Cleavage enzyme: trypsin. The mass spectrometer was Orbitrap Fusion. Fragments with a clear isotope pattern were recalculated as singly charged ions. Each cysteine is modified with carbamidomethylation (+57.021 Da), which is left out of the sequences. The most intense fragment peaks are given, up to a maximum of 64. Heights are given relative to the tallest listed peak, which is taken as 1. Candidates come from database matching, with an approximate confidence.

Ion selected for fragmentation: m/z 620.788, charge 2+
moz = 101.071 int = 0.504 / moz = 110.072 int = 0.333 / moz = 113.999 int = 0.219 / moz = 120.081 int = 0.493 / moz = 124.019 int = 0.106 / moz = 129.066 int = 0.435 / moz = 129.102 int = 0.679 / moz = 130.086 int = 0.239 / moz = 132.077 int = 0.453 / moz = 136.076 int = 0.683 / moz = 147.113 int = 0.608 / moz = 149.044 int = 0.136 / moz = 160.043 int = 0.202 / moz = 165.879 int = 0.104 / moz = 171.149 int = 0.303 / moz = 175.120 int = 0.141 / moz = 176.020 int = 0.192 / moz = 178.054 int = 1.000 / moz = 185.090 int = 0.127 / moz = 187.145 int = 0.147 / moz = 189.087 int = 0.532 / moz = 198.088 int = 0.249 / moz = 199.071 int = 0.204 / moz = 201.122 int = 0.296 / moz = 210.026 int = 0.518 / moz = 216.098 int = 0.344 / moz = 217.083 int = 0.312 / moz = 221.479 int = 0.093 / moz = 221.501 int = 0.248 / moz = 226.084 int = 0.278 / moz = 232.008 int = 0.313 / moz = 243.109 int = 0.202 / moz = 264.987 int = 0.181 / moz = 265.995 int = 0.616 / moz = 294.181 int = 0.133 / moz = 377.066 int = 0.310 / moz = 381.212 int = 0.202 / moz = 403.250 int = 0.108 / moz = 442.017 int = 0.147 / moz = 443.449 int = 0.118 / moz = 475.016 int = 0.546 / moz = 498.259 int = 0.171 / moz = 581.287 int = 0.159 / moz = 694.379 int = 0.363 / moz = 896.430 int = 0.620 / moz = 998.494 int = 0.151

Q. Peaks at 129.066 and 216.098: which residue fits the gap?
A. Gap of 87.032 observed, consistent with residue mass 87.032 for serine (S).

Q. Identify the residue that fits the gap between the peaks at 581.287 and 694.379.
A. The observed gap, 113.092, agrees with the residue mass of leucine or isoleucine (L/I), 113.084.

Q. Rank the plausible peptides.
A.
1. GASESDLEASFK	confident

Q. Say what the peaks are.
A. y1 (147.113) | y2 (294.181) | y3 (381.212) | y5 (581.287) | y6 (694.379) | y8 (896.430) | b2 (129.066) | b3 (216.098) | y1-H2O (129.102) | y1-NH3 (130.086) | b3-H2O (198.088) | a2 (101.071) | immonium F (120.081)

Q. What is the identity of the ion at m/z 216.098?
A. The m/z 216.098 peak is b3, meaning the first 3 residues (GAS), charge 1+.

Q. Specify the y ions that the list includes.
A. y1, y2, y3, y5, y6 and y8.

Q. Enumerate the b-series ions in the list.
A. b2 and b3.